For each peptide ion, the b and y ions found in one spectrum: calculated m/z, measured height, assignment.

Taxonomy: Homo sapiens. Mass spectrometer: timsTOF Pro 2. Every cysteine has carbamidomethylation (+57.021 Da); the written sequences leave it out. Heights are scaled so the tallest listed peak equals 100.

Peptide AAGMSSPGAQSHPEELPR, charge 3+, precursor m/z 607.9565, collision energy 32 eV
272.172 | 11 (y2+);
385.256 | 34 (y3+);
439.230 | 24 (y7++);
514.298 | 11 (y4+);
582.294 | 33 (y10++);
643.341 | 28 (y5+);
659.331 | 100 (y12++);
702.847 | 13 (y13++);
740.394 | 32 (y6+);
746.363 | 39 (y14++);
811.883 | 6 (y15++);
840.394 | 23 (y16++);
877.453 | 5 (y7+);
964.485 | 5 (y8+);
1092.543 | 5 (y9+);
1163.580 | 20 (y10+);
1220.602 | 5 (y11+);
1317.655 | 5 (y12+)

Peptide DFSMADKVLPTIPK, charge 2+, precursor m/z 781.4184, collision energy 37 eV
244.166 | 80 (y2+);
263.103 | 54 (b2+);
350.135 | 61 (b3+);
357.250 | 13 (y3+);
458.297 | 33 (y4+);
481.175 | 82 (b4+);
552.212 | 89 (b5+);
555.350 | 100 (y5+);
667.239 | 99 (b6+);
668.434 | 73 (y6+);
767.503 | 63 (y7+);
795.334 | 13 (b7+);
894.403 | 33 (b8+);
895.598 | 30 (y8+);
1007.487 | 56 (b9+);
1010.624 | 46 (y9+);
1081.662 | 47 (y10+);
1104.539 | 13 (b10+);
1205.587 | 49 (b11+);
1212.702 | 49 (y11+);
1299.734 | 59 (y12+);
1318.671 | 13 (b12+)

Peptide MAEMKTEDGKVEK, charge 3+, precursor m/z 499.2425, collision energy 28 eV
276.155 | 17 (y2+);
375.224 | 26 (y3+);
517.280 | 100 (y9++);
560.340 | 8 (y5+);
582.800 | 28 (y10++);
647.321 | 16 (y11++);
675.367 | 17 (y6+);
682.840 | 68 (y12++);
804.410 | 53 (y7+);
905.457 | 18 (y8+)

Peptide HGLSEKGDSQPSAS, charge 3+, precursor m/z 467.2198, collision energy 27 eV
308.172 | 24 (b3+);
355.185 | 60 (b7++);
395.204 | 62 (b4+);
456.215 | 28 (b9++);
503.228 | 70 (y10++);
520.244 | 31 (b10++);
524.246 | 12 (b5+);
603.286 | 79 (y12++);
652.341 | 100 (b6+)

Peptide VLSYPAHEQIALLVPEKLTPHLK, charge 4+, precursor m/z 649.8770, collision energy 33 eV
397.256 | 11 (y3+);
449.227 | 25 (b8++);
494.309 | 46 (y4+);
531.819 | 34 (y9++);
581.353 | 86 (y10++);
595.356 | 45 (y5+);
708.440 | 61 (y6+);
965.578 | 43 (y8+);
983.578 | 41 (y17++);
1062.631 | 100 (y9+);
1067.623 | 30 (y19++);
1209.626 | 44 (b11+);
1274.783 | 10 (y11+);
1387.867 | 10 (y12+);
1458.904 | 12 (y13+)

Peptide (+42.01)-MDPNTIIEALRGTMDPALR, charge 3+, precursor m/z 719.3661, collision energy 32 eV
456.293 | 100 (y4+);
565.311 | 60 (y10++);
571.320 | 12 (y5+);
600.830 | 71 (y11++);
665.351 | 37 (y12++);
702.360 | 11 (y6+);
721.893 | 30 (y13++);
778.435 | 91 (y14++);
828.959 | 51 (y15++);
885.980 | 42 (y16++);
899.429 | 24 (b16++);
934.507 | 86 (y17++);
992.020 | 24 (y18++)

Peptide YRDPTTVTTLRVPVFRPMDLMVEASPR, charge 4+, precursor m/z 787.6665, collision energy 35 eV
430.241 | 81 (y4+);
435.199 | 83 (b3+);
509.255 | 73 (y9++);
652.852 | 50 (b11++);
658.352 | 48 (y6+);
789.392 | 48 (y7+);
872.947 | 50 (y15++);
902.476 | 96 (y8+);
922.482 | 100 (y16++)